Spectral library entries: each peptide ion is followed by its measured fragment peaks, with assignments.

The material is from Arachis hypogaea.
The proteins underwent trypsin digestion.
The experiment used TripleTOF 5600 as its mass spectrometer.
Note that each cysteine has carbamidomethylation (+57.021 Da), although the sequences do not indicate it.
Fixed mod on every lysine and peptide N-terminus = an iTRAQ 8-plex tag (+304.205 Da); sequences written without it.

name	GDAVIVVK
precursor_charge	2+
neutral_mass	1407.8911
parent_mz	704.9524
1408.880 100
1409.848 59
1409.967 48
201.185 40
1408.709 39
451.319 38 y1
1104.671 35
548.302 32 b3
649.455 29 y3
1104.748 28
647.353 26
219.190 21
859.513 21 b6
147.107 21
760.451 19 b5
145.109 19
1190.687 19
163.104 19
305.210 19 whole tag
1409.731 18
1265.792 18
201.171 17
1106.669 17
502.381 17
376.252 16
550.369 16
496.376 15
160.084 14
221.190 14
477.253 14 b2
161.114 14
478.268 14
762.553 13 y4
520.295 12 a3
145.094 12
1099.621 12
141.100 12
143.094 12
1103.502 11
548.385 10
405.281 10
416.267 10
1190.749 10
505.323 9
620.361 9
325.155 9
441.239 9
605.328 9
655.413 9
932.631 9 y6
574.250 8
959.616 8
963.518 8
977.600 8
1010.569 7
948.595 7
933.658 7
917.552 7
END
Probability: 98%

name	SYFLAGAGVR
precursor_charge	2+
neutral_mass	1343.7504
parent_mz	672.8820
1344.753 100 p
1041.572 15
1040.552 14
1041.532 8
201.179 7
1040.609 7
1040.588 6
175.119 6 y1
953.522 5 y9
643.384 5 y7
392.241 5 b1
374.229 4
716.471 4
1200.680 4
790.457 4 y8
255.085 3
141.097 3
953.553 3
815.461 3 b4
1124.577 3
548.377 3
451.317 3
1197.678 3
702.383 3 b3
459.263 3 y5
1198.614 3
943.517 3 b6
1200.640 3
1127.596 3
159.096 2
664.367 2 p-NH3++
530.297 2 y6
305.222 2
1202.622 2
537.293 2 b2-H2O
663.892 2
145.098 2
1180.665 2
1071.579 2 b8
136.076 2 Imm-Y
143.104 2
702.361 2
219.197 2
1203.703 2
1202.653 2
1022.556 2
527.305 2 a2
223.202 2
1196.643 2
300.167 2
1126.557 2
1127.543 2
362.226 2
531.317 2
694.369 2
954.503 2
337.125 2
398.176 2
514.244 2
163.106 2
259.090 2
314.186 2 y3-NH3
257.161 2 y2-NH3
203.185 2
161.106 2
251.105 2
187.085 2
1126.620 2
147.105 2
315.168 2
704.407 2
342.176 1
619.392 1
383.199 1
1185.665 1
219.183 1
442.246 1 y5-NH3
160.091 1
221.189 1
223.110 1
513.286 1 y6-NH3
556.316 1
836.499 1
1097.623 1
671.281 1
1024.554 1
364.247 1 a1
716.432 1
1205.719 1
357.188 1
309.130 1
1171.658 1
653.382 1
955.544 1
356.193 1
1178.655 1
1202.679 1
304.215 1
555.294 1
1183.667 1
END
Probability: 99%

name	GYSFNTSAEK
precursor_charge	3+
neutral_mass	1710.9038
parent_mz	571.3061
201.180 100
612.324 63 b3
451.316 61 y1
362.229 60 b1
525.292 58 b2
219.191 51
594.308 46 y8++
580.354 32 y2
145.101 32
203.181 28
873.448 26 b5
497.309 26 a2
143.099 25
594.334 24
738.424 23 y4
651.388 23 y3
141.096 23
147.107 23
759.408 21 b4
759.377 20
731.400 20 a4
452.281 18
497.289 18
305.206 17
205.191 16
163.111 16
175.118 15
136.074 15 Imm-Y
305.208 14 whole tag
581.321 13
221.197 13
207.110 13
198.086 13
161.108 12
584.335 12 a3
562.329 11
612.350 11
312.174 11
651.414 11
1977.133 10
143.111 10
562.352 10 y2-H2O
1141.663 9
873.421 9
956.470 9 b6-H2O
131.081 9
1141.146 9
424.284 9
171.076 8
741.387 8 b4-H2O
262.120 8
165.117 8
1236.649 8
102.054 7 Imm-E
223.198 7
254.150 7
613.312 7
452.264 7
216.095 7
776.441 7
188.106 7
1671.868 7
305.219 7
139.086 7
763.443 7
229.132 6
159.102 6
713.388 6
187.123 6
1053.569 6
170.092 6
839.484 6 y5
103.054 6
201.084 6
132.071 6
659.693 6
215.118 5
233.131 5
741.362 5
129.102 5
267.109 5
304.228 5
1977.096 5
742.407 5
452.328 5
852.489 5
344.165 5
619.342 5
956.462 5
960.516 5
582.337 4
1025.474 4
582.314 4
931.457 4
1025.525 4
1123.627 4
312.188 4
918.497 4
562.806 4
690.370 4
END
Probability: 99%